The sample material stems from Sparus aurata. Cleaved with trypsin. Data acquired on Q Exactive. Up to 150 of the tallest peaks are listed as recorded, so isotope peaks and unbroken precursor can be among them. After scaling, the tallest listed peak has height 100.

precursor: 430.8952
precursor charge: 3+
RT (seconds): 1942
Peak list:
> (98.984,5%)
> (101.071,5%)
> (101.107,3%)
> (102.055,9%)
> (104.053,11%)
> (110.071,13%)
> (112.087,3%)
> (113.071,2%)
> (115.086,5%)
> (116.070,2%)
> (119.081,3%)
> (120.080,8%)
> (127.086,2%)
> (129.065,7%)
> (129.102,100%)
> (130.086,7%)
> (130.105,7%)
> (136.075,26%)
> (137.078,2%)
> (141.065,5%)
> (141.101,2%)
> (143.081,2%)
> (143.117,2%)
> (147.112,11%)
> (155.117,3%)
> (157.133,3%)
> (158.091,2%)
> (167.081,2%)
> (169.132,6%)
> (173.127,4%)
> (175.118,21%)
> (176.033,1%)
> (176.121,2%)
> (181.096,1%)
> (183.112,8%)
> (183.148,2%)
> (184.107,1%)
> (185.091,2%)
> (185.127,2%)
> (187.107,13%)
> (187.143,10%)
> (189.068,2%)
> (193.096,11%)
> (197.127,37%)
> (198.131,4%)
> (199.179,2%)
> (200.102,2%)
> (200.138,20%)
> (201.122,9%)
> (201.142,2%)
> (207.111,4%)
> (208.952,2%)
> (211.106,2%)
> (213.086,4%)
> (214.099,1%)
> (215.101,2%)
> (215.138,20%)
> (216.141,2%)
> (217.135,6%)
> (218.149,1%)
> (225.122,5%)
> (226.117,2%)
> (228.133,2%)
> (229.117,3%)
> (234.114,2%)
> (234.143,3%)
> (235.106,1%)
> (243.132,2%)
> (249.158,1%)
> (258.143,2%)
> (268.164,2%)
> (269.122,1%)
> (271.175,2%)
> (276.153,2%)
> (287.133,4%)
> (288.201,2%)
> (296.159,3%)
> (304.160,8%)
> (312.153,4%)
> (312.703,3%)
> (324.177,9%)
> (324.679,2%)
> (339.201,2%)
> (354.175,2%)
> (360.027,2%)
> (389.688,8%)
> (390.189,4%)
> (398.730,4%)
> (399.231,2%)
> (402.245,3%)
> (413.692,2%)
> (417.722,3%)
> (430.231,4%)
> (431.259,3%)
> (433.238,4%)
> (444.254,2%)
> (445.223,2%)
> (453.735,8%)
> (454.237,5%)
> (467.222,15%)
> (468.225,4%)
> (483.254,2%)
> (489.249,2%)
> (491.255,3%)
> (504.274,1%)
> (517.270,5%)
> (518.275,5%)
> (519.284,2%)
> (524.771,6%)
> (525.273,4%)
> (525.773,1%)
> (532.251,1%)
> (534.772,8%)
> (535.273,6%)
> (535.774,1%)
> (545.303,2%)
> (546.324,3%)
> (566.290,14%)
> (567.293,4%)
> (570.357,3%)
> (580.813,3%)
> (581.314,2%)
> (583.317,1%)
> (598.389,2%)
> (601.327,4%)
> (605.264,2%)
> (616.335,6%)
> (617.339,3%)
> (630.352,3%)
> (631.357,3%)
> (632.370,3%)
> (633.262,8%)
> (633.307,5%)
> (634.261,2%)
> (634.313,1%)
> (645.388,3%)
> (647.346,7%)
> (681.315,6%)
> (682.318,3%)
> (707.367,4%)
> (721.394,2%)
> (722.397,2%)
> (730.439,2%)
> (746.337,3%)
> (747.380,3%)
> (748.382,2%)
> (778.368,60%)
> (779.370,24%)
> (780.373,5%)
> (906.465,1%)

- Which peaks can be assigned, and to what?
  175.118 y1 +R | 304.160 y2 +E | 467.222 y3 +Y | 234.114 y3²⁺ | 566.290 y4 +V | 681.315 y5 +D | 778.368 y6 +P | 389.688 y6²⁺ | 906.465 y7 +K | 453.735 y7²⁺ | 489.249 y8²⁺ +A | 524.771 y9²⁺ +A | 243.132 b2 +EL | 158.091 y1-NH3 | 287.133 y2-NH3 | 445.223 y7-NH3²⁺ | 225.122 b2-H2O | 296.159 b3-H2O | 707.367 b7-H2O | 102.055 a1 | 215.138 a2 | 271.175 internal AAK | 312.153 internal PDV | 101.107 immonium K | 112.087 immonium R-NH3 | 136.075 immonium Y | 137.078 immonium Y 13C | 176.121 y1 13C | 216.141 a2 13C | 390.189 y6²⁺ 13C | 454.237 y7²⁺ 13C | 468.225 y3 13C | 525.273 y9²⁺ 13C | 525.773 y9²⁺ 13C2 | 567.293 y4 13C | 682.318 y5 13C | 779.370 y6 13C | 780.373 y6 13C2

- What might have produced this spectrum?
  ELAAKPDVYER
How sure: almost certain, 99%
Other possibilities: n/a

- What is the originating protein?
  DNA replication licensing factor MCM4 (MCM4, A0A671UPR7), residues 460 to 470.

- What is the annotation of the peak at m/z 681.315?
  The identity of the m/z 681.315 peak is y5: the last 5 residues (DVYER), charge 1+.

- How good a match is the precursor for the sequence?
  The theoretical m/z is 430.8945, which gives an error of +1.7 ppm.

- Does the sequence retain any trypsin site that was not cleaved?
  No.